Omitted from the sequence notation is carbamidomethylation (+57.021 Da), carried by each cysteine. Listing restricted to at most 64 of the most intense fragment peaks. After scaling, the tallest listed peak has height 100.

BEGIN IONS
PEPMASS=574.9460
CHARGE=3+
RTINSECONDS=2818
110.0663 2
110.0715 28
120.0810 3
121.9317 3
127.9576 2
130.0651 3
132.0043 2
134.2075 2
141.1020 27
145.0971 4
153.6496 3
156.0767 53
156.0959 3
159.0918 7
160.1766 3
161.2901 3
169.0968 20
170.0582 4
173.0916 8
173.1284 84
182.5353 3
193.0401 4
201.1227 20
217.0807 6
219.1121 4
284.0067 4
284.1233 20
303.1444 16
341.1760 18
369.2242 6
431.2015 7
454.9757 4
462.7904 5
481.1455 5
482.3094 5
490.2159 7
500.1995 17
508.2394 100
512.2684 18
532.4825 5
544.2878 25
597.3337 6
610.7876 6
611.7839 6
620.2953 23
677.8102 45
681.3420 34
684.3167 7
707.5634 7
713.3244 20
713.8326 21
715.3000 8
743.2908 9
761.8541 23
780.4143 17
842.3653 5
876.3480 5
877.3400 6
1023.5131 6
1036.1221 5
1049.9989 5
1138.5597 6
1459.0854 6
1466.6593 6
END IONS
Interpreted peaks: {"110.0715": "immonium H", "120.0810": "immonium F", "141.1020": "internal PA-CO", "156.0767": "y1", "159.0918": "immonium W", "169.0968": "internal PA", "173.1284": "a2", "201.1227": "b2", "217.0807": "internal DT", "284.1233": "internal PAD", "303.1444": "y2", "341.1760": "y5²⁺", "431.2015": "y3", "500.1995": "internal PADTD", "508.2394": "y13³⁺", "544.2878": "y4", "611.7839": "y10-NH3²⁺", "620.2953": "y10²⁺", "677.8102": "y11²⁺", "681.3420": "y5", "713.3244": "y12²⁺", "713.8326": "y12²⁺ isotope", "761.8541": "y13²⁺", "780.4143": "y6", "1023.5131": "y8"}
Likeliest peptide: SLPADTDGWVHLQFH, probability 0.99
Modified residues: none
Chemical formula: C79H111N21O23
Calculated mass: 1721.8162 Da
Precursor error: +0.0 ppm
Cleavages seen: 11 of 14
Protein match: Developmental pluripotency-associated protein 4 (DPPA4, Q7L190)
Residues: 237-251
Species: Homo sapiens
Precursor neutral mass: 1721.816 Da

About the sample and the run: The sample material stems from Homo sapiens. Ion dissociation was performed by HCD.